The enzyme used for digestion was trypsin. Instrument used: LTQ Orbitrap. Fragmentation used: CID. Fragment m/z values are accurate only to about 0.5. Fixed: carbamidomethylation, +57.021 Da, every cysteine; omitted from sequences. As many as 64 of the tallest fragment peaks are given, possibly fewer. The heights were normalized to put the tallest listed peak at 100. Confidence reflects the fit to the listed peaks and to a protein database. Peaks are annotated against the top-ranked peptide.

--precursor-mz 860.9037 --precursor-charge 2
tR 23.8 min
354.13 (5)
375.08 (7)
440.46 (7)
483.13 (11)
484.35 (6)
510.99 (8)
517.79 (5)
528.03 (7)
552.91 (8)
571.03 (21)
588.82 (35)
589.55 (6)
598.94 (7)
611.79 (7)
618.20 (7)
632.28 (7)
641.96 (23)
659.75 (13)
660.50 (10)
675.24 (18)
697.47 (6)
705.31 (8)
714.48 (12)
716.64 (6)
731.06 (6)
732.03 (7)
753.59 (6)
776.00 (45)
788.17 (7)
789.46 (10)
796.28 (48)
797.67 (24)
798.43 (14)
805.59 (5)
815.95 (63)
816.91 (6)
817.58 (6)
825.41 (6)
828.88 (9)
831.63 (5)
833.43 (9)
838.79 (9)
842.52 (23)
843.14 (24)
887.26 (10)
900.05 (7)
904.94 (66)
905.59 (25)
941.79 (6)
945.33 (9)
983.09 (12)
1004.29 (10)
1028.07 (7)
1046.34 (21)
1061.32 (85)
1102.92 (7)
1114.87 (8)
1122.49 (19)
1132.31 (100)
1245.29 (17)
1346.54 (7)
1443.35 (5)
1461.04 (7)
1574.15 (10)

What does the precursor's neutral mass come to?
That works out to 1719.793 Da: (m/z − 1.00728) × 2.

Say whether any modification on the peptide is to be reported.
Modifications to report: none.

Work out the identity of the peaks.
y5 618.20; y6 675.24; y7 776.00; y8 904.94; y9 1004.29; y10 1061.32; y11 1132.31; y12 1245.29; b6 588.82; b9 815.95; b10 945.33; b11 1046.34; y8-H2O 887.26; b6-H2O 571.03; b7-H2O 641.96; a7 632.28; a9 788.17; b9 isotope 816.91

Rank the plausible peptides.
GSDDTIAGVETGNEDLK
Match probability: 0.99

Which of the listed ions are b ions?
b6, b9, b10 and b11.

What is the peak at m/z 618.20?
The ion observed at m/z 618.20 is y5. It represents the last 5 residues (NEDLK), charge 1+.

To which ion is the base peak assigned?
That's y11 at m/z 1132.31, in other words the last 11 residues (AGVETGNEDLK), charge 1+.

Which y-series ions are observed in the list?
y5, y6, y7, y8, y9, y10, y11 and y12.